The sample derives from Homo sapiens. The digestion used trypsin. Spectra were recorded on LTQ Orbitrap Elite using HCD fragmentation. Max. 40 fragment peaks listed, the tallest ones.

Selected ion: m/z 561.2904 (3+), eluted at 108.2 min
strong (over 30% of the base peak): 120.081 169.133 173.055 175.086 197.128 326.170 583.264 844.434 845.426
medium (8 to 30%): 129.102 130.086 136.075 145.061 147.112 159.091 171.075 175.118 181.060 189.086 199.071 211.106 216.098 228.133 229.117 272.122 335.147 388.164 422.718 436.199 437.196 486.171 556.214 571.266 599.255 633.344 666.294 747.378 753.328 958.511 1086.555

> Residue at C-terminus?
K, that is, lysine.

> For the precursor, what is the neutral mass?
1680.849 Da [(m/z − 1.00728) × 3].

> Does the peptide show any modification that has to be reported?
Modified: yes (carbamylation on the N-terminus and carbamidomethylation on C10).

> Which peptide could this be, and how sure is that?
1) [+43.0058]-EVQPVELPNC[+57.0215]NLVK - 85%

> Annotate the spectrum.
147.112 y1 +K
633.344 y5
747.378 y6 +N
844.434 y7 +P
422.718 y7^2+
1086.555 y9 +EL
173.055 b1 +[+43.0058]-E
272.122 b2 +V
129.102 y1-H2O
130.086 y1-NH3
145.061 a1
326.170 int. PVE
388.164 int. C[+57.0215]NL
486.171 int. PNC[+57.0215]N
599.255 int. PNC[+57.0215]NL

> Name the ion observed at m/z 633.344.
m/z 633.344 represents y5, namely the last 5 residues (CNLVK), charge 1+.

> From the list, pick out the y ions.
y1, y5, y6, y7 and y9.

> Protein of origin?
Serum paraoxonase/arylesterase 1 (PON1, P27169), residues 33 to 46.